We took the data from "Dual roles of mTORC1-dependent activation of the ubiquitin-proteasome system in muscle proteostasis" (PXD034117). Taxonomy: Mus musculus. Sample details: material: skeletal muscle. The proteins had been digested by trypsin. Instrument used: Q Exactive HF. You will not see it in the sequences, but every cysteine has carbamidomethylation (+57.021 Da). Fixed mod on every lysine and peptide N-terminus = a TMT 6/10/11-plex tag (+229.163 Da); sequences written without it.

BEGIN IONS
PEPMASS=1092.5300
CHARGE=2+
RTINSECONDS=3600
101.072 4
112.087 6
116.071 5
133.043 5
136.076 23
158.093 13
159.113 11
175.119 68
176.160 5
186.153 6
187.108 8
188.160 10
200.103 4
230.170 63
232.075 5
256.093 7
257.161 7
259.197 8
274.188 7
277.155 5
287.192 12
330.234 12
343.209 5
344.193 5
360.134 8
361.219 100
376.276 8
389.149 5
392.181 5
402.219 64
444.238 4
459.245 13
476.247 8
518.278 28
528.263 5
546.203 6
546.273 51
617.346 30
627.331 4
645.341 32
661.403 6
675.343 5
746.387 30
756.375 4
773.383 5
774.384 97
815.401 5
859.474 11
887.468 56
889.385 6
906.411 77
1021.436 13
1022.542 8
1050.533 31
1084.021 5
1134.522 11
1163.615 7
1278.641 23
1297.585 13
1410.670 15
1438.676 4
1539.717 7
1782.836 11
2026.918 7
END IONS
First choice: GDGSVELYLDCAQADSVR
ID confidence: 99%
Modified residues: only the fixed ones
Elemental formula: C88[13C]4H147N24[15N]O34S
Calculated monoisotopic mass: 2183.0368 Da
Error: +4.0 ppm
From protein: Thrombospondin-4 (Thbs4, Q9Z1T2)
Position in protein: 139-156
Species: Mus musculus
Measured neutral mass: 2183.045 Da
Peak identities: y1 = 175.12 | y2 = 274.19 | y3 = 361.22 | y4 = 476.25 | y6 = 675.34 | y7 = 746.39 | y8 = 906.41 | y9 = 1021.44 | y10 = 1134.52 | y11 = 1297.59 | y12 = 1410.67 | y13 = 1539.72 | y16 = 1782.84 | b1 = 287.19 | b2 = 402.22 | b3 = 459.25 | b4 = 546.27 | b5 = 645.34 | b6 = 774.38 | b7 = 887.47 | b8 = 1050.53 | b9 = 1163.62 | b10 = 1278.64 | b11 = 1438.68 | y1-NH3 = 158.09 | y2-NH3 = 257.16 | y3-H2O = 343.21 | y3-NH3 = 344.19 | y8-NH3 = 889.39 | b4-H2O = 528.26 | b5-H2O = 627.33 | b6-H2O = 756.38 | a1 = 259.20 | a4 = 518.28 | a5 = 617.35 | a7 = 859.47 | a8 = 1022.54 | precursor-NH3 2+ = 1084.02 | SV-CO internal = 159.11 | SV internal = 187.11 | AQ internal = 200.10 | CA internal = 232.08 | LY internal = 277.16 | CAQ internal = 360.13 | LDC internal = 389.15 | YLD internal = 392.18 | Imm-Q = 101.07 | Imm-R-NH3 = 112.09 | Imm-C(cam) = 133.04 | Imm-Y = 136.08 | cleaved tag = 230.17